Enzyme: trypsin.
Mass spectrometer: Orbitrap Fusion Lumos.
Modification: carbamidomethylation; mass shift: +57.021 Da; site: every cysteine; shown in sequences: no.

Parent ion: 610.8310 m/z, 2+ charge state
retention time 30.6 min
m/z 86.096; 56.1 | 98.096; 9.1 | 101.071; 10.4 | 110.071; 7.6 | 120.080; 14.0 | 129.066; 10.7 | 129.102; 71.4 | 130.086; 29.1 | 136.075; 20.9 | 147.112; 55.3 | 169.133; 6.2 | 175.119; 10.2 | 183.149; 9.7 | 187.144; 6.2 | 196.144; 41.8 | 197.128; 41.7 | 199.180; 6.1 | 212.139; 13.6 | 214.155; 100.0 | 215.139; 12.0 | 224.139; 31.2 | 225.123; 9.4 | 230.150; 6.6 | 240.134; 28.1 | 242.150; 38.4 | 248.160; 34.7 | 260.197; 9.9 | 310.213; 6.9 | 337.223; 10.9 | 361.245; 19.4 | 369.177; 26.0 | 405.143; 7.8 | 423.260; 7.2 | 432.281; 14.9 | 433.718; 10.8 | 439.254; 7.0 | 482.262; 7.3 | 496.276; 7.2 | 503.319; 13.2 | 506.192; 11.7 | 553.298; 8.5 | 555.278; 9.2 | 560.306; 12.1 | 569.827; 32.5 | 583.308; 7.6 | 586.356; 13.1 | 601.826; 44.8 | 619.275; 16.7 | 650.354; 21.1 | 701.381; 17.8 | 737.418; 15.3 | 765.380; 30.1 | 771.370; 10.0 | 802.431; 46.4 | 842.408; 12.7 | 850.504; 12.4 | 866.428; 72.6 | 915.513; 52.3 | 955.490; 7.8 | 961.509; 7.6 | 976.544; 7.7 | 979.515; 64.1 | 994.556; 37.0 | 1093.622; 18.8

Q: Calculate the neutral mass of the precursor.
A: Multiplying (m/z − 1.00728) by 2 gives a neutral mass of 1219.647 Da.

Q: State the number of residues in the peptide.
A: A total of 11 residues.

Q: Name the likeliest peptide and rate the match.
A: QIITDM(+15.99)AALTK
Confidence: 99%

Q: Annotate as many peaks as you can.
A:
86.096 immonium L/I
101.071 a1
129.102 y1-H2O
130.086 y1-NH3
147.112 y1
187.144 internal-IT-CO
197.128 internal-IT-H2O
214.155 a2
215.139 internal-IT
224.139 b2-H2O
225.123 b2-NH3
230.150 y2-H2O
242.150 b2
248.160 y2
337.223 b3-H2O
361.245 y3
405.143 internal-DM(+15.99)AA
432.281 y4
433.718 y8^2
439.254 b4-NH3
503.319 y5
553.298 b5-H2O
586.356 y6-CH4SO
601.826 parent-H2O^2
650.354 y6
701.381 y7-CH4SO
765.380 y7
771.370 b7-H2O
802.431 y8-CH4SO
842.408 b8-H2O
866.428 y8
915.513 y9-CH4SO
955.490 b9-H2O
961.509 y9-H2O
979.515 y9
Probably co-isolated: KVGLQLSYSVK, charge 2, m/z 611.36; its peaks: y4 496.276, y5 583.308, b9 976.544, y9 994.556, y10 1093.622